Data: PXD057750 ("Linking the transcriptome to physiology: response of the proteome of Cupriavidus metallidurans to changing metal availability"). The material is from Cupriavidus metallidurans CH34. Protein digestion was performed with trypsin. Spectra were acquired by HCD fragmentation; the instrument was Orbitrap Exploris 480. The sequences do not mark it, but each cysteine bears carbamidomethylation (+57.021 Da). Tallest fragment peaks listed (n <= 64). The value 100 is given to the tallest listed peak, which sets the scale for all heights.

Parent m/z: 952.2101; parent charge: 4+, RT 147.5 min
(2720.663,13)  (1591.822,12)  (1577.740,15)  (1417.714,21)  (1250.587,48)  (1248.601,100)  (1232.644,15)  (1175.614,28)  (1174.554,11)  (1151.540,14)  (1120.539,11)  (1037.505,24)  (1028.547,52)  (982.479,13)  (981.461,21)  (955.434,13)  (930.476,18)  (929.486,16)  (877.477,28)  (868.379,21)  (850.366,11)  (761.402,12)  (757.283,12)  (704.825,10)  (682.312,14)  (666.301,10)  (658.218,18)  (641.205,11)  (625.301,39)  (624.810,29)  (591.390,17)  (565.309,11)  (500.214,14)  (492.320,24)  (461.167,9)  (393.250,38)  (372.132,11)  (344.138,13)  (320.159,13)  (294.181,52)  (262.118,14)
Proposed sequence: TAFTNFDAIPAPGLHGIDAVFGGQCPNCGNDVVVFK [90%]
Calculated monoisotopic mass: 3804.8029 Da | Intensity explained: 50% | Cleavages seen: 13 of 35 | Source protein: Uncharacterized protein (Rmet_5752, Q1LB65) | Measured neutral mass: 3804.811 Da
Ions assigned:
262.118: int. NF
294.181: y2
320.159: b3
372.132: int. CPN
393.250: y3
492.320: y4
591.390: y5
624.810: y11++
682.312: b6
704.825: y12++
850.366: b8-H2O
868.379: b8
877.477: y8
981.461: b9
1037.505: y9
1151.540: y10
1248.601: y11